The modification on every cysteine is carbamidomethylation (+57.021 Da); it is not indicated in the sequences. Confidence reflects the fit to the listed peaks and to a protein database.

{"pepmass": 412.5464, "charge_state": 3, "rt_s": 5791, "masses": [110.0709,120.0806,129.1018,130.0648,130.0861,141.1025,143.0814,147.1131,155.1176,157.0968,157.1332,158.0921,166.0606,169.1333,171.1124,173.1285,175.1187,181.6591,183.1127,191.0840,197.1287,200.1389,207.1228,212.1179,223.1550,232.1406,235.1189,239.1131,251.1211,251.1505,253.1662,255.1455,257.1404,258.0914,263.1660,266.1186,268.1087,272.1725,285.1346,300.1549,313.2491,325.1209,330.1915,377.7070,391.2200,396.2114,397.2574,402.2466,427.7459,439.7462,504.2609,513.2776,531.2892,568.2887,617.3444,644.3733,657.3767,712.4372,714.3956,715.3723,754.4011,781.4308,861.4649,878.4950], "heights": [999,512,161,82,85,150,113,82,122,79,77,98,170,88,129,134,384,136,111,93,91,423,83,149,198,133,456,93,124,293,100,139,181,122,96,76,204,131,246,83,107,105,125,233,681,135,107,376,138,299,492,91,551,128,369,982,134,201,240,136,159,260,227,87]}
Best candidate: VGSMFGPYHLK [0.99]
Modifications: none
Molecular formula: C58H86N14O14S
Calculated mass: 1234.6169 Da
Precursor mass error: +0.4 ppm
Cleavages seen: 6 of 10
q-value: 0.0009
Protein's organism: Mycobacterium tuberculosis
Order not shown by the fragments: V1-G2, S3-M4, P7-Y8, H9-L10
Annotated peaks: 147.1131 (y(1) +K) | 397.2574 (y(3) +HL) | 657.3767 (y(5) +PY) | 714.3956 (y(6) +G) | 861.4649 (y(7) +F) | 157.0968 (b(2) +VG) | 130.0861 (y(1)-NH3) | 129.1018 (a(2)) | 110.0709 (immonium H) | 120.0806 (immonium F)

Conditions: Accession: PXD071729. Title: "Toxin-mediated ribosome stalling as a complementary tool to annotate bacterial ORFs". The sample analysed here came from Mycobacterium tuberculosis H37Rv. Proteins were proteolysed with trypsin. Instrument: Orbitrap Eclipse.